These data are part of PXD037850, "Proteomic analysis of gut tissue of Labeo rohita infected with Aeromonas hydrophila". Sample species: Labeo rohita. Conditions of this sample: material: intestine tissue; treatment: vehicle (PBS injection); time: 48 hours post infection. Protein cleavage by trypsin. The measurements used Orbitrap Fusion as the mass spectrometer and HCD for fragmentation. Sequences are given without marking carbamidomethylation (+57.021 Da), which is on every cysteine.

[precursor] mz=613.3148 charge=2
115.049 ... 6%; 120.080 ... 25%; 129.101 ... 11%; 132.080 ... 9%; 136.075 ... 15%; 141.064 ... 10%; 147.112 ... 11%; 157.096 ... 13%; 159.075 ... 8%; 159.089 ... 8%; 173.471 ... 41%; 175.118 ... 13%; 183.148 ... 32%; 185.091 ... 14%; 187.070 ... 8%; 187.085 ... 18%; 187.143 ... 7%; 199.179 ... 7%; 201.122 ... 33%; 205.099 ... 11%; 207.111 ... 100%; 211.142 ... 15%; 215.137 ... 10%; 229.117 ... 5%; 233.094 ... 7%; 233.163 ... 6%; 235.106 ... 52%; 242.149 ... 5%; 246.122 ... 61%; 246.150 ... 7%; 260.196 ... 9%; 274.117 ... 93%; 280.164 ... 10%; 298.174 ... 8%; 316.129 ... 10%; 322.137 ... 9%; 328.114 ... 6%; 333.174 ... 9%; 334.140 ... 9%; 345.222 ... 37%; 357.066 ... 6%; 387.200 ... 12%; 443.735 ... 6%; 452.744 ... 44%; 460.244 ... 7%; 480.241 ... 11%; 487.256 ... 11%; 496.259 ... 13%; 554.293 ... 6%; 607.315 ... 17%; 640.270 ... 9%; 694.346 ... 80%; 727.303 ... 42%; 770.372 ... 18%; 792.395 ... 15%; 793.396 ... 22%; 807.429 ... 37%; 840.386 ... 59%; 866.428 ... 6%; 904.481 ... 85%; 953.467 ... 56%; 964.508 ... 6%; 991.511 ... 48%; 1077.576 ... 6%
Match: SFSPLSFDGIR (confidence 99%)
Modifications: none
Calculated monoisotopic mass: 1224.6139 Da
Precursor error: +0.9 ppm
Intensity explained: 51%
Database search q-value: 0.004
Precursor neutral mass: 1224.615 Da
Fragment matches: 120.080 imm. F, 157.096 int SP-CO, 175.118 y1, 183.148 int PL-CO, 185.091 int SP, 201.122 int LS, 207.111 a2, 211.142 int PL, 235.106 b2, 280.164 int SPL-H2O, 298.174 int SPL, 322.137 b3, 345.222 y3, 443.735 y8-H2O^2, 452.744 y8^2, 460.244 y4, 487.256 y9-H2O^2, 496.259 y9^2, 607.315 y5, 694.346 y6, 807.429 y7, 904.481 y8, 991.511 y9